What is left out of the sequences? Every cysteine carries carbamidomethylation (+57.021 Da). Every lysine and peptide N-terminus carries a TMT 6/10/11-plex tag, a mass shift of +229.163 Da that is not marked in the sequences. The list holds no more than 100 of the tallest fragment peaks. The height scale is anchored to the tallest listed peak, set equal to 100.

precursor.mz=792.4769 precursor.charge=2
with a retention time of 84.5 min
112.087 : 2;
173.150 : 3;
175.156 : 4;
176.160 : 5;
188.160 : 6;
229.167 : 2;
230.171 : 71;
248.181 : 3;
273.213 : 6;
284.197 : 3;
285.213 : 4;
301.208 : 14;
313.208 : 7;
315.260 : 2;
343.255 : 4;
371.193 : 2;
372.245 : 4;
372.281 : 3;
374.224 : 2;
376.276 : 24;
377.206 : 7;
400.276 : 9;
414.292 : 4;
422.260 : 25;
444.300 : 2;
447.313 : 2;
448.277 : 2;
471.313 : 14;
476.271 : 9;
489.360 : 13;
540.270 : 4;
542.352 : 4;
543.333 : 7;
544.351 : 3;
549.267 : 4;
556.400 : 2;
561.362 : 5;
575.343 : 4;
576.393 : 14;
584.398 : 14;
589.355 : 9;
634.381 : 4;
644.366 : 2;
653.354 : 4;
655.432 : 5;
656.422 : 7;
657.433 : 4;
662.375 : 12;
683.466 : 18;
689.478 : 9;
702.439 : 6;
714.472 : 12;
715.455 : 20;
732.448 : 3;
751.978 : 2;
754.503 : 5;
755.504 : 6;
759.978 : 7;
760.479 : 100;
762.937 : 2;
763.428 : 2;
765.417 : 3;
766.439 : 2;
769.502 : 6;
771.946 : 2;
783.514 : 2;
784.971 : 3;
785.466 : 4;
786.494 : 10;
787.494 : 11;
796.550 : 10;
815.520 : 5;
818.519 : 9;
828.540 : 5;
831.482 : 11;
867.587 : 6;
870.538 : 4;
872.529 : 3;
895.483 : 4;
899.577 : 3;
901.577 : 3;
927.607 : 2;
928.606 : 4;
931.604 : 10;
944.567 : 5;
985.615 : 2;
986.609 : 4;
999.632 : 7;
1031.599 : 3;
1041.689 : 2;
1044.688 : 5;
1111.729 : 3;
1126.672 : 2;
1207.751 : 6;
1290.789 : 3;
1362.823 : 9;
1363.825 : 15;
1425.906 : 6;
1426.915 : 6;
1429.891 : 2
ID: M[+15.9949]YILEISLK - 90%
Modified residues: oxidation on M1
Molecular formula: C68[13C]8H128N12[15N]2O19S
Calculated monoisotopic mass: 1582.9410 Da
Mass error: -1.1 ppm
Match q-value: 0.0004
Neutral mass: 1582.939 Da
Order not fixed by the main ion series: none
Fragment ions: [(376.276, "y1"), (489.360, "y2"), (576.393, "y3"), (689.478, "y4"), (818.519, "y5"), (931.604, "y6"), (1044.688, "y7"), (1207.751, "y8"), (377.206, "b1"), (540.270, "b2"), (653.354, "b3"), (766.439, "b4"), (895.483, "b5"), (476.271, "b2-CH4SO"), (589.355, "b3-CH4SO"), (702.439, "b4-CH4SO"), (831.482, "b5-CH4SO"), (944.567, "b6-CH4SO"), (1031.599, "b7-CH4SO"), (760.479, "prec-CH4SO++"), (230.171, "tag ion")]

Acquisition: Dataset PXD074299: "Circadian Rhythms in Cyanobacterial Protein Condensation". Origin (species): Synechococcus elongatus PCC 7942 = FACHB-805. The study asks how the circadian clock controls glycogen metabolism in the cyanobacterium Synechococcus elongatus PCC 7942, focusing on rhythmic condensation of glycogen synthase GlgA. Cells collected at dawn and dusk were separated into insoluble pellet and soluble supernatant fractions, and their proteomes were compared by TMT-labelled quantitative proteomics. Pellet and supernatant proteins chloroform-methanol extracted, trypsin digested, TMT labelled and fractionated; nano C18 Reprosil column, 180 min ACN gradient, Orbitrap Fusion Lumos DDA top20 HCD. Recorded for this sample: strain: PCC 7942; time: dusk; extract: soluble supernatant fraction. Digested with trypsin. Mass spectrometer: Orbitrap Fusion Lumos. Fragmentation method: HCD.